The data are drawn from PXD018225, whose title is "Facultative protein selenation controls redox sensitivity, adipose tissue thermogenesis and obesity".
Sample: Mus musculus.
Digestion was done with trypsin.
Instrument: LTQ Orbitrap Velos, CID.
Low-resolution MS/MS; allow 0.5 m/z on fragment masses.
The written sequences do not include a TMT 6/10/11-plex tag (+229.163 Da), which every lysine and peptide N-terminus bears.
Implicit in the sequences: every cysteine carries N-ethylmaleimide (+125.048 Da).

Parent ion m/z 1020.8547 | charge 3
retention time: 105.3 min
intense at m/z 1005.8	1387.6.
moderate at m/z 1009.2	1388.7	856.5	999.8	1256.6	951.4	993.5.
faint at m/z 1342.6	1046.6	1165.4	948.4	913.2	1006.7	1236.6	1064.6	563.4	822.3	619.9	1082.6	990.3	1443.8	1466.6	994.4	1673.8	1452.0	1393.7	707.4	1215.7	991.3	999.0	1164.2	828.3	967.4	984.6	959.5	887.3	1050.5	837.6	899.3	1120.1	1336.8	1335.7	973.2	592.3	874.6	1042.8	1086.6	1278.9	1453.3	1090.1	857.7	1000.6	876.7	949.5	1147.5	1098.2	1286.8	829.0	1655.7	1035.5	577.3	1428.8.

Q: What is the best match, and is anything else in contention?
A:
- QVQEAQETLMPQVLATLEDDSQTTR - 99%

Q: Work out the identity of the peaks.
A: 592.3 (y_5), 707.4 (y_6), 822.3 (y_7), 837.6 (y_15^2+), 856.5 (b_13^2+), 913.2 (b_14^2+), 948.4 (b_15^2+), 951.4 (y_8), 959.5 (y_17^2+), 999.0 (b_16^2+), 1046.6 (b_17-H2O^2+), 1064.6 (y_9), 1120.1 (b_18^2+), 1147.5 (y_10-H2O), 1165.4 (y_10), 1236.6 (y_11), 1256.6 (b_9), 1342.6 (b_22^2+), 1387.6 (b_10), 1388.7 (b_10 M+1), 1443.8 (b_24^2+), 1673.8 (y_15)

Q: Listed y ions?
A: y5, y6, y7, y8, y9, y10, y11, y15 and y17.

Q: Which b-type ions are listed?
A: b9, b10, b13, b14, b15, b16, b18, b22 and b24.

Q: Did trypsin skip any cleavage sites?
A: Zero.

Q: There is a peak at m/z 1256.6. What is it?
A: Peak m/z 1256.6 -> b_9: the first 9 residues (QVQEAQETL), charge 1+.